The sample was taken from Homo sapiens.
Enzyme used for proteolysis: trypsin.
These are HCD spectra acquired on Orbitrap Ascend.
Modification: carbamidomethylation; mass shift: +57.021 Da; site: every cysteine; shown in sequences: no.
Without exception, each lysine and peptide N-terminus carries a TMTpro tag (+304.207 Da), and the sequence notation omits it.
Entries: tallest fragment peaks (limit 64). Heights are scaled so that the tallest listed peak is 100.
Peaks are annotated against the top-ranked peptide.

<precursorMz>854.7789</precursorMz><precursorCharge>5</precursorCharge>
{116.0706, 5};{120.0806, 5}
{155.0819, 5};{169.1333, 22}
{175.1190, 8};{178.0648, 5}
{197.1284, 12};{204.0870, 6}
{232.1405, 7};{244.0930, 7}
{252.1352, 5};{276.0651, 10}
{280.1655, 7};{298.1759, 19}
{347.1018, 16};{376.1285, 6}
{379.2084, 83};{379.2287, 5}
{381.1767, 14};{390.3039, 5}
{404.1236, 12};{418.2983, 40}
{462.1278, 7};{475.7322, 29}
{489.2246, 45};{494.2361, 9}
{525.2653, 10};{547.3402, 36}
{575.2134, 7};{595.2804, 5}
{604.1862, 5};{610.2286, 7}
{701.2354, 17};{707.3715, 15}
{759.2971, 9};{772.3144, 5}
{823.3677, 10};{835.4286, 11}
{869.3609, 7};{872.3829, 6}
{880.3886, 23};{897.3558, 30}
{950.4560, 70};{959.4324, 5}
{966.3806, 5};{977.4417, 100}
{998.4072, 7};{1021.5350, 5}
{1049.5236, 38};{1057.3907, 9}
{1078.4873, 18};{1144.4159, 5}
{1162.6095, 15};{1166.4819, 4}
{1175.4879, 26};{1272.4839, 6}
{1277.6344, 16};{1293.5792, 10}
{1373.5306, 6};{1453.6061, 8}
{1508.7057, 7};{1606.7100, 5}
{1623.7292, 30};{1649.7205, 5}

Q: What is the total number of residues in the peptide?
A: The peptide is 36 residues long.

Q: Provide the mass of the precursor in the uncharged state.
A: 4268.858 Da [(m/z − 1.00728) × 5].

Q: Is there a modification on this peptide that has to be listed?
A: Yes. Mods: deamidation on N33.

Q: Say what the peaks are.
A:
120.08	imm F
155.08	int(PG)
169.13	int(PV-CO)
175.12	y1
197.13	int(PV)
232.14	y2
244.09	int(QD)
252.14	int(PPG)
276.07	int(DC)
280.17	int(PVT-H2O)
298.18	int(PVT)
347.10	int(DCA)
376.13	int(CSQ)
379.21	y3
381.18	int(PPGE)
390.30	a1
404.12	int(CQD)
418.30	b1
462.13	int(DCAD)
489.22	y10++
494.24	y4
547.34	b2
595.28	y5
604.19	int(PGECC)
701.24	int(PPGECC)
707.37	b3
823.37	y8
835.43	b4
880.39	y9
950.46	b5
959.43	y10-H2O
977.44	y10
1021.54	a6
1049.52	b6
1078.49	y11
1162.61	b7
1166.48	y22-H2O++
1175.49	y22++
1277.63	b8
1293.58	y13
1453.61	y14
1508.71	b10
1606.71	b11-NH3
1623.73	b11
1649.72	y16

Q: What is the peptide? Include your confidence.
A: IECQDVLDCADPVTPPGECCPVCSQTPGGGNTN[Deamidated]FGR - 0.99

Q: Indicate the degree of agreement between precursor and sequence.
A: Calculated m/z 854.7773 implies an error of +1.9 ppm.

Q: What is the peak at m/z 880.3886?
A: Ion: y9. m/z: 880.3886. Corresponds to the last 9 residues (GGGNTNFGR), charge 1+.

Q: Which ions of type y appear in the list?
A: y1, y2, y3, y4, y5, y8, y9, y10, y11, y13, y14, y16 and y22.